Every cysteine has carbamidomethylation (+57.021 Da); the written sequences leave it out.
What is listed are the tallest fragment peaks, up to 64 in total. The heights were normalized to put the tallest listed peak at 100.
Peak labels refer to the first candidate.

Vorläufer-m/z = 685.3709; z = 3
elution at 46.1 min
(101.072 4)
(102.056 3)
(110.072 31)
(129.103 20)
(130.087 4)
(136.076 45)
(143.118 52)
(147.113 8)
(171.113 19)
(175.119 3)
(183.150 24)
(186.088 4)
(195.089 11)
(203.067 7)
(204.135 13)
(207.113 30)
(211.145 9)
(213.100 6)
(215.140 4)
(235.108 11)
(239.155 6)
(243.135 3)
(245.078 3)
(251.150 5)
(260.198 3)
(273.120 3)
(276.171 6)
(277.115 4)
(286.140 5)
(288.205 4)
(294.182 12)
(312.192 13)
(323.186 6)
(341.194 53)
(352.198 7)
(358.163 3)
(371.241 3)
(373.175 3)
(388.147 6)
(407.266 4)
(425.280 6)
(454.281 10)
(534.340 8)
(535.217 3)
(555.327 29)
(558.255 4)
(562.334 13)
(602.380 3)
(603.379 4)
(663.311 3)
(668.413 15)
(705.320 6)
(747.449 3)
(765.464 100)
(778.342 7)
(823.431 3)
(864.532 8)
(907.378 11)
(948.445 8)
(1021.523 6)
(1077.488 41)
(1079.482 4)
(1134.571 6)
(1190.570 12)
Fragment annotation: {"147.113": "y1", "204.135": "y2", "341.194": "y3", "454.281": "y4", "555.327": "y5", "668.413": "y6", "765.464": "y7", "864.532": "y8", "171.113": "b2", "286.140": "b3", "373.175": "b4", "558.255": "b6", "705.320": "b7", "948.445": "b9", "1077.488": "b10", "1190.570": "b11", "129.103": "y1-H2O", "130.087": "y1-NH3", "323.186": "y3-H2O", "747.449": "y7-H2O", "143.118": "a2", "183.150": "int(PI-CO)", "186.088": "int(GQ)", "195.089": "int(HG)", "203.067": "int(DS)", "211.145": "int(PI)", "215.140": "int(IT)", "243.135": "int(EI)", "245.078": "int(DE)", "251.150": "int(IH)", "273.120": "int(SGQ)", "276.171": "int(FK)", "294.182": "int(PIT-H2O)", "312.192": "int(PIT)", "352.198": "int(TIH)", "358.163": "int(DEI)", "388.147": "int(DSGQ)", "425.280": "int(PITI)", "562.334": "int(PITIH)", "101.072": "Q immonium", "102.056": "E immonium", "110.072": "H immonium"}
Peptide: AVDSGQFKDEIVPITIHGK
Estimated probability: 99%
Modified residues: none
Theoretical neutral mass: 2053.0844 Da
Matched intensity: 77%
Backbone bonds with an ion: 15 of 18
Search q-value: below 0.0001
Source protein: Acetyl-CoA C-acetyltransferase (atoB, A0A0B7GYD1)
Neutral mass: 2053.091 Da

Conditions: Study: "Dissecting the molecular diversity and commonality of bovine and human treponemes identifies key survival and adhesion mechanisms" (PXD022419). Sample conditions: material: cell pellet. Proteins were digested with trypsin. These spectra were measured on Q Exactive.